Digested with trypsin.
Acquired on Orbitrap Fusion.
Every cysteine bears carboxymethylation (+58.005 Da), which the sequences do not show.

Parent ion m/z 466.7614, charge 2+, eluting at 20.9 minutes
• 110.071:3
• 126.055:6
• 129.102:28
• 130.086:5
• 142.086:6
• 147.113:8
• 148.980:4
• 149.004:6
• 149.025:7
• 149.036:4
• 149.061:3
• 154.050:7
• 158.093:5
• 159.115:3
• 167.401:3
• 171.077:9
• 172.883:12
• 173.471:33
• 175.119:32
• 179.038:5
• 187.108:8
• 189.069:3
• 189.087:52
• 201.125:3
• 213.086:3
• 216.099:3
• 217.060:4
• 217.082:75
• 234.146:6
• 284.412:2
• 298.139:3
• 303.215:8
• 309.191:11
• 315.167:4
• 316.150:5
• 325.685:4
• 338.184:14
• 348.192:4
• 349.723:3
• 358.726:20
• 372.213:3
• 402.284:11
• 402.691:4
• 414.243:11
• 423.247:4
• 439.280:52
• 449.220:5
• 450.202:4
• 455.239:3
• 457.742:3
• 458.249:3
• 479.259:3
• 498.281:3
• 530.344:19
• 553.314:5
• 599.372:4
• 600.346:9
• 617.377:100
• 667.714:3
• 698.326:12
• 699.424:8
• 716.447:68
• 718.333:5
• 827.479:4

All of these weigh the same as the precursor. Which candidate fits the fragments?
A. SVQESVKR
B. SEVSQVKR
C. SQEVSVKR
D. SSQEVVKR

Answer: B (SEVSQVKR). Ion types: b and y; matched: 6 for A, 11 for B, 5 for C and 4 for D.

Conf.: almost certain
Annotation:
y1-NH3 158.093
int(VS-CO) 159.115
y1 175.119
int(VS) 187.108
a2 189.087
int(SQ) 216.099
b2 217.082
b3-H2O 298.139
y2 303.215
y5++ 309.191
int(VSQ) 315.167
b3 316.150
y6-H2O++ 349.723
y6++ 358.726
y3 402.284
y7-H2O++ 414.243
y7++ 423.247
p-NH3++ 458.249
y4 530.344
y5-NH3 600.346
y5 617.377
y6-NH3 699.424
y6 716.447
y7-H2O 827.479